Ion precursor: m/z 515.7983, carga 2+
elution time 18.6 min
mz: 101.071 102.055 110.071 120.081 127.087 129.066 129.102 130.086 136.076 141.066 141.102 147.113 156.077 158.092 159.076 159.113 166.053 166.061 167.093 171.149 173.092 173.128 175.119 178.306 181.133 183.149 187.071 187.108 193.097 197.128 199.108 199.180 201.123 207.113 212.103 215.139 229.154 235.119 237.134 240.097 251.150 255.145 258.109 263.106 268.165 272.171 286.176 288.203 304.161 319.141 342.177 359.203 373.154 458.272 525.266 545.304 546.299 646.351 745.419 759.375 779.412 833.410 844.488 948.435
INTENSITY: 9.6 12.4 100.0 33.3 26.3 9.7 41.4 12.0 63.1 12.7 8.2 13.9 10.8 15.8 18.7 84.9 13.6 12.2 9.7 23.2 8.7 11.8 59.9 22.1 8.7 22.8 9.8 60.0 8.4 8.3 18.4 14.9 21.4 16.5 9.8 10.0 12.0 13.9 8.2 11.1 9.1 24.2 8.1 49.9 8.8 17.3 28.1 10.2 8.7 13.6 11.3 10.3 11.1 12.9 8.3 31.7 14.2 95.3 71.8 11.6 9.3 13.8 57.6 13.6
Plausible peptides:
- SVVVTSVSPR (secure, 99%)
Modified residues: none; Matched intensity: 43%; Species: Scylla paramamosain; Cleavage: one end was not made by the enzyme; Order taken from the database: S1-V2
Peak annotations: 158.09: y1-17; 159.11: a2; 173.13: internal VT-28; 175.12: y1; 187.11: b2; 201.12: internal VT; 255.15: y2-17; 268.17: b3-18; 272.17: y2; 286.18: b3; 342.18: y3-17; 359.20: y3; 458.27: y4; 545.30: y5; 646.35: y6; 745.42: y7; 844.49: y8

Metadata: The sample was prepared from Scylla paramamosain. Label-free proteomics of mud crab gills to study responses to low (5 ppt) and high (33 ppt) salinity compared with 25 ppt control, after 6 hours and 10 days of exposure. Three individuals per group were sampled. Digestion: trypsin. Acquisition details: instrument Orbitrap Fusion Lumos, fragmentation HCD.